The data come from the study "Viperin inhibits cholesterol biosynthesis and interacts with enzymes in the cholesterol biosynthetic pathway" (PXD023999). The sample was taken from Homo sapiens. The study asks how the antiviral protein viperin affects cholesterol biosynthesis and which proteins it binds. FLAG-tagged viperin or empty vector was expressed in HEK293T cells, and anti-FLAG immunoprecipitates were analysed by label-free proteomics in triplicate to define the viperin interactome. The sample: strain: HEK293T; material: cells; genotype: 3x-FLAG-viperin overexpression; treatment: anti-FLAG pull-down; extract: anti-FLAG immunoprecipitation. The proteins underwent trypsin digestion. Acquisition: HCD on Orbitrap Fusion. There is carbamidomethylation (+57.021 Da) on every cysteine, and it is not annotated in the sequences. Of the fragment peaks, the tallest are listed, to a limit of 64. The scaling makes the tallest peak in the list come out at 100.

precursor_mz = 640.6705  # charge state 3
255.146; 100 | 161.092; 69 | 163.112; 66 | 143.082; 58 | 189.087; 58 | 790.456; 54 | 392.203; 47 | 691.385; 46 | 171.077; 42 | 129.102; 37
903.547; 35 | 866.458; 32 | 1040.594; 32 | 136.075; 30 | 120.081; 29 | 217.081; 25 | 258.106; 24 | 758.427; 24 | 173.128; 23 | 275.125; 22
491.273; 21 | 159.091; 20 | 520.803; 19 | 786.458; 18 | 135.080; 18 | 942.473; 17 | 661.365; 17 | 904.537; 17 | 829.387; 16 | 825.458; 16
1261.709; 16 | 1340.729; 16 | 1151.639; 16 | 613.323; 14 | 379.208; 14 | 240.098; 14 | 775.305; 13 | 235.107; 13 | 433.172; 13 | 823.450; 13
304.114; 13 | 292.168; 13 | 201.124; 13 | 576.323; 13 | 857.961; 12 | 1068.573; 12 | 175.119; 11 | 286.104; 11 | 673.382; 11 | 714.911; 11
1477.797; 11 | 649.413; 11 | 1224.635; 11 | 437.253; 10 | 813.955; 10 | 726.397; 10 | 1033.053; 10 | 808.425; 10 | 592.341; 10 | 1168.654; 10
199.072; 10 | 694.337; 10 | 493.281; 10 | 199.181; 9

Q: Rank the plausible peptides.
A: STSESFIQHIVSLVHHV
How sure: 0.99
Other candidates: n/a

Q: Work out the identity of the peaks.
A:
255.15 y2
161.09 a2
189.09 b2
790.46 y7
392.20 y3
691.39 y6
171.08 b2-H2O
903.55 y8
866.46 y15^2
1040.59 y9
120.08 Imm-F
217.08 SE internal
258.11 b3-H2O
758.43 y13^2
173.13 SL-CO internal
275.13 HH internal
491.27 y4
520.80 y9^2
1151.64 y10-NH3
379.21 IQH internal
235.11 SF internal
304.11 SES internal
201.12 SL internal
576.32 y10-NH3^2
857.96 y15-NH3^2
286.10 SES-H2O internal
673.38 y6-H2O
714.91 y12^2
437.25 HIVS internal
1168.65 y10
199.07 SE-H2O internal

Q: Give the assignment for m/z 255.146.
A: Assignment for m/z 255.146: y2, i.e. the last 2 residues (HV), charge 1+.

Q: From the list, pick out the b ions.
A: b2.

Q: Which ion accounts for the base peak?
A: The ion at m/z 255.146 is y2, corresponding to the last 2 residues (HV), charge 1+.

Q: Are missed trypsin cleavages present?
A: No missed sites.